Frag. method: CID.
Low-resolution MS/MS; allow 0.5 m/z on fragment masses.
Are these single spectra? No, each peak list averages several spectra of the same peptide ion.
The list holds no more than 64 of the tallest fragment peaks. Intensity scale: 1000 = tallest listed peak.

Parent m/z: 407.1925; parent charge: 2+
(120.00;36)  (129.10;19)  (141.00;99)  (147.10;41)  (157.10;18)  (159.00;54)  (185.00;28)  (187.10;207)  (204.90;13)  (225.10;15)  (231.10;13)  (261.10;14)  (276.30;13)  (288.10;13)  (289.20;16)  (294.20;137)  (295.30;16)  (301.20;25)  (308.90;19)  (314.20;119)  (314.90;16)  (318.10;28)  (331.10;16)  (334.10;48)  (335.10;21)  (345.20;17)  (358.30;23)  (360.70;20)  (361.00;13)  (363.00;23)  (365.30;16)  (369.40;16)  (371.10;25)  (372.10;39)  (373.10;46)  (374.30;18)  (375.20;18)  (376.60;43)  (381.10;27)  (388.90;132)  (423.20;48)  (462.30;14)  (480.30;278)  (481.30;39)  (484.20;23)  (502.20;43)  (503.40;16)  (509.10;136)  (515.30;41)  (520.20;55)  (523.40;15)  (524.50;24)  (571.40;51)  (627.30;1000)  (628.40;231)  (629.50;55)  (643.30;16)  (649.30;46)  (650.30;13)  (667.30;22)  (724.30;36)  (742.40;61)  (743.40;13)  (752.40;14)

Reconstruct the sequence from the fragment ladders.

The precursor ion (m/z 407.1925, charge 2+) has a neutral mass of 812.370 Da.

y series, C-terminal residue first, counted from water plus a proton (19.018):
y1 147.10: +128.08 = K/Q
y2 294.20: +147.10 = F
y3 423.20: +129.00 = E
y4 480.30: +57.10 = G
y5 627.30: +147.00 = F
y6 742.40: +115.10 = D
Last y ion to whole peptide (MH+): 70.98 = A

In the b series, reading runs from the N-terminus and begins at a proton (1.007):
b 187.10: +186.09 = a gap that fits W, or A + D, or E + G, or S + V (order open)
b 334.10: +147.00 = F
b 520.20: +186.10 = a gap that fits W, or A + D, or E + G, or S + V (order open)
b 667.30: +147.10 = F
Beyond the last b ion, up to the whole peptide (MH+, less water): 128.07 = K/Q

Match: ADFGEFK, calculated mass 812.370 Da. These steps cannot tell K from Q.

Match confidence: 99%
Fragment annotation: 627.30 -> y5, 480.30 -> y4, 628.40 -> y5 M+1, 187.10 -> b2, 294.20 -> y2, 314.20 -> y5++, 742.40 -> y6, 520.20 -> b5, 159.00 -> a2, 334.10 -> b3, 423.20 -> y3, 649.30 -> b6-H2O, 373.10 -> b4-H2O, 502.20 -> b5-H2O, 147.10 -> y1, 481.30 -> y4 M+1, 724.30 -> y6-H2O, 120.00 -> imm(F), 667.30 -> b6, 503.40 -> b5-H2O M+1, 743.40 -> y6 M+1, 650.30 -> b6-H2O M+1